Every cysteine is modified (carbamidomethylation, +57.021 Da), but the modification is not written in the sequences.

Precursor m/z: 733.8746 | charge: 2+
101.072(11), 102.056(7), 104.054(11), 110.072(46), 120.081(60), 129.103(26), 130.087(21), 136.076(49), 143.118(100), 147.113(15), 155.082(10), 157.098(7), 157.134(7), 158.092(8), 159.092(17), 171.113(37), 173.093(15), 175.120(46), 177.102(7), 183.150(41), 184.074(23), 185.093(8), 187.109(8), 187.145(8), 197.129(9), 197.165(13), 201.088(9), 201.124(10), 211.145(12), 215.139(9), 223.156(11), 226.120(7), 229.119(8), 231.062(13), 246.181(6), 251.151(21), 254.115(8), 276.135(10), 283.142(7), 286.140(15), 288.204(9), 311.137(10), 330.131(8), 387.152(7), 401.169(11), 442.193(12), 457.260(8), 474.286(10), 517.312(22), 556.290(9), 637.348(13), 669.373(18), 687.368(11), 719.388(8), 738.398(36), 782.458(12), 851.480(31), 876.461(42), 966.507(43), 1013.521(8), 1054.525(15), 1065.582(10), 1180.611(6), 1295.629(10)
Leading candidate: GIDDVDITYWLR picked at isotope +1 - 90%
Mods: none; Formula: C67H100N16O21; Calculated monoisotopic mass: 1464.7249 Da; Order not fixed by the main ion series: G1-I2
Labelled peaks: 175.120 = y1 +R, 288.204 = y2 +L, 474.286 = y3 +W, 637.348 = y4 +Y, 738.398 = y5 +T, 851.480 = y6 +I, 966.507 = y7 +D, 1065.582 = y8 +V, 1180.611 = y9 +D, 1295.629 = y10 +D, 171.113 = b2 +GI, 286.140 = b3 +D, 401.169 = b4 +D, 158.092 = y1-NH3, 457.260 = y3-NH3, 143.118 = a2, 187.145 = internal IT-CO, 197.129 = internal IT-H2O, 201.124 = internal ID-CO, 215.139 = internal IT, 229.119 = internal ID, 231.062 = internal DD, 330.131 = internal DDV, 136.076 = Y immonium, 159.092 = W immonium

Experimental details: The origin of the sample is Neurospora crassa. The sample: strain: FGSC 2489; genotype: wild type; medium: Vogel's salts, pre-grown on 2% sucrose; treatment: cellobiose; dose: 0.5%; time: 2 minute. Peptides were produced with trypsin as the protease. MS used: Q Exactive.